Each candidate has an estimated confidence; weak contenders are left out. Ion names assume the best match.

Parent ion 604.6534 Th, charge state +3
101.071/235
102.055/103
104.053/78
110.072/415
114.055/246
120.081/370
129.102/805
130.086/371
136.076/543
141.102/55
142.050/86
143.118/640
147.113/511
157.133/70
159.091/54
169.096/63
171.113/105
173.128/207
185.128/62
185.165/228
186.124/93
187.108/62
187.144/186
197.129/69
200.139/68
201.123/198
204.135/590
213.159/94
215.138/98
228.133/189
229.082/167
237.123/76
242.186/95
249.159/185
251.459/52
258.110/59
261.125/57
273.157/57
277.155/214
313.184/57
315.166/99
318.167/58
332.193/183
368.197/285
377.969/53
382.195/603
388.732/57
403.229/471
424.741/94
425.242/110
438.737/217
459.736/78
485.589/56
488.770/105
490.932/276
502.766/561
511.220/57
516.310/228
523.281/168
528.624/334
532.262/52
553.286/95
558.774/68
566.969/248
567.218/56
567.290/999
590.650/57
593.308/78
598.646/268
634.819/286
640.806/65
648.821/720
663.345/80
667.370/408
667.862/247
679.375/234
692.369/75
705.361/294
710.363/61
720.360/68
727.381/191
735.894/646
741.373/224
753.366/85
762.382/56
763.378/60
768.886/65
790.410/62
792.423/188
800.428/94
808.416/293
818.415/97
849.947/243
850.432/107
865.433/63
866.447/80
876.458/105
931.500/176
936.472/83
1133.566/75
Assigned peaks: 147.113 y1, 204.135 y2, 332.193 y3, 403.229 y4, 516.310 y5, 679.375 y6, 808.416 y7, 936.472 y8, 667.370 y11(2+), 735.894 y12(2+), 490.932 y12(3+), 792.423 y13(2+), 528.624 y13(3+), 849.947 y14(2+), 566.969 y14(3+), 114.055 b1, 229.082 b2, 318.167 b5(2+), 763.378 b6, 382.195 b6(2+), 876.458 b7, 438.737 b7(2+), 502.766 b8(2+), 1133.566 b9, 567.290 b9(2+), 648.821 b10(2+), 705.361 b11(2+), 129.102 y1-H2O, 130.086 y1-NH3, 186.124 y2-H2O, 187.108 y2-NH3, 315.166 y3-NH3, 790.410 y7-H2O, 459.736 y8-H2O(2+), 727.381 y12-NH3(2+), 558.774 b9-NH3(2+), 598.646 parent-H2O(3+), 157.133 internal-LA-CO, 185.128 internal-LA, 249.159 internal-YL-CO, 258.110 internal-QE, 277.155 internal-YL, 313.184 internal-LAQ, 101.071 Imm-Q, 102.055 Imm-E, 110.072 Imm-H, 136.076 Imm-Y
Interpretation: (+42.01)-ADLHRQLQEYLAQGK
Confidence: 99%
Modifications: acetylation on the N-terminus
Molecular formula: C79H126N24O25
Calculated monoisotopic mass: 1810.9326 Da
Error: +3.2 ppm
Species: Homo sapiens

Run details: Organism of origin: Homo sapiens. The sample: material: colorectal tissue, microdissected cells (FFPE); clinical group: cancer. Proteolytic enzyme: trypsin. MS/MS fragmentation: HCD.